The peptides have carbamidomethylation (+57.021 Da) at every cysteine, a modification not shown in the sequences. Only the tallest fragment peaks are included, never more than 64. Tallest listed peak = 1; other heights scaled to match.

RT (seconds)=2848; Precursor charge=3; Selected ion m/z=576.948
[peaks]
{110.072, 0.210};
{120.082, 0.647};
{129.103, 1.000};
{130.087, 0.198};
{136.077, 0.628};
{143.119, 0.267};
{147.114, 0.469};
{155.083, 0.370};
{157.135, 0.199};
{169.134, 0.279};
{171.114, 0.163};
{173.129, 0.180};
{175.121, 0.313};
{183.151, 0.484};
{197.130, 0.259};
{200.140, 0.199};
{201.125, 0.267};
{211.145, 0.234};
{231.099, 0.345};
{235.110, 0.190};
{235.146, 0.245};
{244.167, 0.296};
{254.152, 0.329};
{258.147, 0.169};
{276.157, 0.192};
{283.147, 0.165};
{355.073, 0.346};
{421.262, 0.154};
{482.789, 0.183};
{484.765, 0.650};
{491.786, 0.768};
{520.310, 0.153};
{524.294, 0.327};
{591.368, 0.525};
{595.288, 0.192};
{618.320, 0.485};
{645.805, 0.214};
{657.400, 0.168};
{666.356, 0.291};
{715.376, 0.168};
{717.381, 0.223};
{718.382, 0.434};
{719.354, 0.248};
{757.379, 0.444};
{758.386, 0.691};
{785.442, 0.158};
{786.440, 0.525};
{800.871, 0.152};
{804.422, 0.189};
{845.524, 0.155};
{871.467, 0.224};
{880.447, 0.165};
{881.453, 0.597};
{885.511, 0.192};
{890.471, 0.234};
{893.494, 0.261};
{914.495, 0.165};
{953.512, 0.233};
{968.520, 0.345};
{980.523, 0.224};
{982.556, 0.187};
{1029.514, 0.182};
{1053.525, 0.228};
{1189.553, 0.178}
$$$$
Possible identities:
1. KYFTCDEGHGIFVR	high, 99%
Modified residues: only the fixed ones
Formula: C78H113N21O22S
Calculated monoisotopic mass: 1727.8090 Da
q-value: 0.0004
Organism: Homo sapiens
Precursor neutral mass: 1727.822 Da
Fragment ions: imm. H 110.072; imm. F 120.082; imm. Y 136.077; y1 175.121; y3 421.262; y5 591.368; y11(2+) 645.805; y7 785.442; y13(2+) 800.871; y8 914.495; y9 1029.514; y10 1189.553

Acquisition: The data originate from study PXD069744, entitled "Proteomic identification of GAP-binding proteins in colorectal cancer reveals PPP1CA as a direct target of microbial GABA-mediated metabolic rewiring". The sample was obtained from Homo sapiens. Recorded for this sample: strain: RKO; material: cell lysate; health: colorectal cancer; treatment: vehicle (DMSO). Proteins were subjected to digestion with trypsin. Precursors were fragmented using HCD; instrument: Orbitrap Fusion Lumos.